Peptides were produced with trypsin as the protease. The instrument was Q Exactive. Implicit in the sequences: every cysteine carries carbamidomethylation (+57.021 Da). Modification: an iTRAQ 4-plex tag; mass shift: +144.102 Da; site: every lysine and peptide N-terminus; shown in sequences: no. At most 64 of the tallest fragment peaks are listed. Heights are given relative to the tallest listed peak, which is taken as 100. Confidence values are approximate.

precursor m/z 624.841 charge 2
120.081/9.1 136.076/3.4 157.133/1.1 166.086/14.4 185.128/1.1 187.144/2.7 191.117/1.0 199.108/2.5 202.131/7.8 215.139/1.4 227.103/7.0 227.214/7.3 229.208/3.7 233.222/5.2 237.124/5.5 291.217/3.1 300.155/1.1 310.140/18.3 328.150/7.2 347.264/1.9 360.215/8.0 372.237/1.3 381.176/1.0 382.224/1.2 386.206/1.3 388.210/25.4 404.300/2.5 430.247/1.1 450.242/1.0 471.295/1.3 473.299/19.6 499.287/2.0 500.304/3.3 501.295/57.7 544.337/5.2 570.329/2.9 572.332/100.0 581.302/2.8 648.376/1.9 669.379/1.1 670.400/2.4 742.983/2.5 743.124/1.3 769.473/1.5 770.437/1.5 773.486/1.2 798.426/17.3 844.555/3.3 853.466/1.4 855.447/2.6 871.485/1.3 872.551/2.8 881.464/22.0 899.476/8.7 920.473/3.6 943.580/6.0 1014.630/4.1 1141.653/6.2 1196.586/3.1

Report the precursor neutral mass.
1247.667 Da, the result of (m/z minus 1.00728) times 2.

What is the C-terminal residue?
It is phenylalanine (F).

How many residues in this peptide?
It contains 10 residues.

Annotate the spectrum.
y1 +F 166.086, y2 +A 237.124, b1 +G 202.131, b2 +W 388.210, b3 +L 501.295, b4 +A 572.332, b5 +P 669.379, b6 +E 798.426, b7 +T 899.476, b7-H2O 881.464, a2 360.215, a3 473.299, a4 544.337, a6 770.437, a7 871.485, int LA-CO 157.133, int LA 185.128, int TI-CO 187.144, int PE-CO 199.108, int TI 215.139, int PE 227.103, int PET-H2O 310.140, int PET 328.150, Imm-F 120.081

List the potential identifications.
GWLAPETIAF
Estimated confidence: 99%

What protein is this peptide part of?
NADH dehydrogenase I chain E (nuoE, A0A1D3J947), residues 38 to 47.

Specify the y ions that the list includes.
y1 and y2.